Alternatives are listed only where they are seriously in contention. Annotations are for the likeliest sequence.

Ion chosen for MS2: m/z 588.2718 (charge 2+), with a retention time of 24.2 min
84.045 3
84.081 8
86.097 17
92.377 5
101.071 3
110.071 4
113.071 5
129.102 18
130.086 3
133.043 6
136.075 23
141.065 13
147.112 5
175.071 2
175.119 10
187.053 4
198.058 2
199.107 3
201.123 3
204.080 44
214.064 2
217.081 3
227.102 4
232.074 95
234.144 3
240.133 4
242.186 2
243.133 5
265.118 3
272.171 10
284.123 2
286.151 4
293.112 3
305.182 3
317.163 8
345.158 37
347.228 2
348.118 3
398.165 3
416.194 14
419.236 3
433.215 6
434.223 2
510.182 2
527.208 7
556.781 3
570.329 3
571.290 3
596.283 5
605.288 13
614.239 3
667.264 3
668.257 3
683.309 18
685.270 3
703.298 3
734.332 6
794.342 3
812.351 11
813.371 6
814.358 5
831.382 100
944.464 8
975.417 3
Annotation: {"84.045": "imm E-H2O", "84.081": "imm K-NH3", "86.097": "imm L/I", "129.102": "y1-H2O", "130.086": "y1-NH3", "133.043": "a1", "147.112": "y1", "199.107": "int PE-CO", "201.123": "y2-NH3", "204.080": "a2", "214.064": "b2-H2O", "217.081": "int ES", "227.102": "int PE", "232.074": "b2", "284.123": "int PEG", "305.182": "y3", "317.163": "a3", "345.158": "b3", "398.165": "int PEGN", "416.194": "y8 2+", "434.223": "y4", "527.208": "int PEGNE", "605.288": "y6", "614.239": "int PEGNES", "734.332": "y7", "813.371": "y8-H2O", "814.358": "y8-NH3", "831.382": "y8", "944.464": "y9"}
Peptide call: C(+57.02)AIPEGNESAK
Confidence: 99%
Next best: -
Modified residues: carbamidomethylation on C1 | Formula: C47H78N14O19S | Matched intensity: 70% | Bond coverage: 7 of 10 | Protein: Ankyrin-2 (Ank2, Q8C8R3) | Protein positions: 2810-2820 | Taxon: Mus musculus
Probably mixed in: DSYESYGNSR/2 at m/z 589.24, with y1 175.119, y4 433.215, y6 683.309, y7 812.351, y8 975.417

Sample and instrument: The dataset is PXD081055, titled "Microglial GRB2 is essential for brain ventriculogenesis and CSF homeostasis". The sample comes from Mus musculus. Conditions of this sample: material: whole brain; genotype: wild type (Grb2 fl/fl control). The proteins had been digested by trypsin. Mass spectrometer: Q Exactive Plus. Fragmentation method: HCD.